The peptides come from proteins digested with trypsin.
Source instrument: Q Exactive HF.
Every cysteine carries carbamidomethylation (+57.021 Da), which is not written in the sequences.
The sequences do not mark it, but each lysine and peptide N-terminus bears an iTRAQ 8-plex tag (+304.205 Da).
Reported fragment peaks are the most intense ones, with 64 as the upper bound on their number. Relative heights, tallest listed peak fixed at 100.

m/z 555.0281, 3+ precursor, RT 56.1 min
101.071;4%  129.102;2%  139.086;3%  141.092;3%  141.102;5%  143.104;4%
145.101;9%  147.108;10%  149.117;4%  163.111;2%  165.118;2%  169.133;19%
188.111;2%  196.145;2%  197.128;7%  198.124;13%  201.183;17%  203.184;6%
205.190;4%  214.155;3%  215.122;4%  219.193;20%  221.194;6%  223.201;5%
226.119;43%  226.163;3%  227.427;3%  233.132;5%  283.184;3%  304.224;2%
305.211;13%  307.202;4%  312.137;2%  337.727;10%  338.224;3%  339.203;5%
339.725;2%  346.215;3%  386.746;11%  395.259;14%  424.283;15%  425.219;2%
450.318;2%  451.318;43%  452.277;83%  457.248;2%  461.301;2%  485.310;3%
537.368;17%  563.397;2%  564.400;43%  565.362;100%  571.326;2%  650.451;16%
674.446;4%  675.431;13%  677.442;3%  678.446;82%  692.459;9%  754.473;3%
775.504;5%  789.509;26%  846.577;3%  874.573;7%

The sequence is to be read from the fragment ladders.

For precursor m/z 555.0281 and charge 3+: neutral mass 1662.062 Da.

y series | from C-terminus | start H2O + H+ (19.018):
y1 451.318: +432.300 = K(+304.21)
y2 564.400: +113.082 = L/I
y3 692.459: +128.059 = Q
y4 789.509: +97.050 = P
End of the y ladder to MH+: 873.56 = maybe H + K(+304.21), after taking off the terminal +304.21; order not shown

Reading the b ions from the N-terminus, with a proton (1.007) as the start:
b1 452.277: +451.270 = F with the terminal +304.21
b2 565.362: +113.085 = L/I
b3 678.446: +113.084 = L/I
b4 775.504: +97.058 = P
b5 874.573: +99.069 = V

The peptide comes out as FLLPVPQLK, calculated mass 1662.069 Da. The steps do not tell L from I, so the letters chosen there are not shown by the ladders.

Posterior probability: 0.99
Fragment assignments: b2 = 565.362, b1 = 452.277, b3 = 678.446, y1 = 451.318, y2 = 564.400, internal PQ = 226.119, y4 = 789.509, internal PV-CO = 169.133, a2 = 537.368, a3 = 650.451, a1 = 424.283, y4^2+ = 395.259, internal PQ-CO = 198.124, y3-NH3 = 675.431, cleaved tag = 305.211, y4-NH3^2+ = 386.746, y3 = 692.459, b5 = 874.573, internal PV = 197.128, b4 = 775.504, internal PQL = 339.203, immonium Q = 101.071, y3-H2O = 674.446, y3-NH3^2+ = 338.224, y1^2+ = 226.163, a5 = 846.577